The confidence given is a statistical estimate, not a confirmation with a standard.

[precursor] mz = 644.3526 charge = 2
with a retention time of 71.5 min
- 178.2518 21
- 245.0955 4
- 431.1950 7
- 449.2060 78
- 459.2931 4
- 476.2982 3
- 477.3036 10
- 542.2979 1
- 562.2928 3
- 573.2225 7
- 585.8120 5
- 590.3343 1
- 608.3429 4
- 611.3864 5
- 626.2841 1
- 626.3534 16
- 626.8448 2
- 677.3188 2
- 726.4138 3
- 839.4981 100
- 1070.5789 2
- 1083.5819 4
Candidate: RLLDLDIPM(+15.99)SV
Certainty: 0.50
Also possible: RILDIDIPM(+15.99)SV [0.50]
Annotated peaks (top candidate): [(245.0955, "int(PM(+15.99))"), (431.1950, "y4-H2O"), (449.2060, "y4"), (542.2979, "b9 2+"), (562.2928, "y5"), (585.8120, "b10 2+"), (611.3864, "b5"), (677.3188, "y6"), (726.4138, "b6"), (839.4981, "b7"), (1083.5819, "b9")]

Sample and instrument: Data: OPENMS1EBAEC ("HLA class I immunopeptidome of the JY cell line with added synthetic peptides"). The specimen is from Homo sapiens. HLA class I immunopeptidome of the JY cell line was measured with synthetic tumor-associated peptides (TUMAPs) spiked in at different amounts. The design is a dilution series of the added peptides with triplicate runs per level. Experimental condition: strain: JY cell line. Which protease was used? None; the peptides were measured undigested. Ion dissociation was performed by CID.